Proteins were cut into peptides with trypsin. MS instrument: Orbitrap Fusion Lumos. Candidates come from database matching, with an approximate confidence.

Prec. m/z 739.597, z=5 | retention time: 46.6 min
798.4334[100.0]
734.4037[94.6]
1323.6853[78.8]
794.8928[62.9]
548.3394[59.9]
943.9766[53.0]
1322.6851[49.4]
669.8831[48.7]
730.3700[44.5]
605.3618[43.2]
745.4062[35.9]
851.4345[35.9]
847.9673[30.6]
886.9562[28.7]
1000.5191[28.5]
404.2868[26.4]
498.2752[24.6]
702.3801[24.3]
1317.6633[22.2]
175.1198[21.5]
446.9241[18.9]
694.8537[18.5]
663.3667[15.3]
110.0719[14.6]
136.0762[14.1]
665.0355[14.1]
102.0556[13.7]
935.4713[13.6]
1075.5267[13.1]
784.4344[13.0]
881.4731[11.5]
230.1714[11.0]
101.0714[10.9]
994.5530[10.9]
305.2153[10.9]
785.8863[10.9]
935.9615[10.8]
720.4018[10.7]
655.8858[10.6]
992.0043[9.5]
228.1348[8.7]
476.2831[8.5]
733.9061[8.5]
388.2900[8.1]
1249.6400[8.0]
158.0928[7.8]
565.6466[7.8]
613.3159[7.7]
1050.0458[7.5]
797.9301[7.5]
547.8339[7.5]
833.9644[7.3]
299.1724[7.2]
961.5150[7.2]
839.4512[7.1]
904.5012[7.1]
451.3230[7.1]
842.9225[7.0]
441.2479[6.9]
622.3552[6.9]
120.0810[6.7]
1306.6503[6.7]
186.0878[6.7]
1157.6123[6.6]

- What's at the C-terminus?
  The residue is arginine (R).

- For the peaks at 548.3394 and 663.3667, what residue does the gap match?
  A difference of 115.0273 is observed; it matches aspartate (D), residue mass 115.0269.

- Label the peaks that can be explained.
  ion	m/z
y1	175.1198
y4	476.2831
y6	702.3801
y8^2	498.2752
y10^2	613.3159
y11^2	694.8537
y12^2	730.3700
y13^2	794.8928
y14^2	851.4345
y15^2	886.9562
y16^2	943.9766
y17^2	1000.5191
y18^2	1050.0458
b1	404.2868
b3	548.3394
b4	663.3667
b6^2	605.3618
b7^2	669.8831
b8^2	734.4037
b9^2	798.4334
b10^2	847.9673
y1-NH3	158.0928
y13-H2O^2	785.8863
y14-NH3^2	842.9225
y16-NH3^2	935.4713
y17-NH3^2	992.0043
b10-NH3^2	839.4512
int. NA	186.0878
int. QV	228.1348
int. LNA	299.1724
imm(Q)	101.0714
imm(E)	102.0556
imm(H)	110.0719
imm(Y)	136.0762
tag ion	305.2153

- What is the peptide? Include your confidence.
  (tmtpro)-VSGDK(tmtpro)NEEQVLNAIEAYTEHRPEITSR
Estimated confidence: 0.99
Likely also present: (tmtpro)-VQSDFIYFR, 2+, precursor 739.91. Ions: y5 745.4062, b5 881.4731, b6 994.5530, y8 1075.5267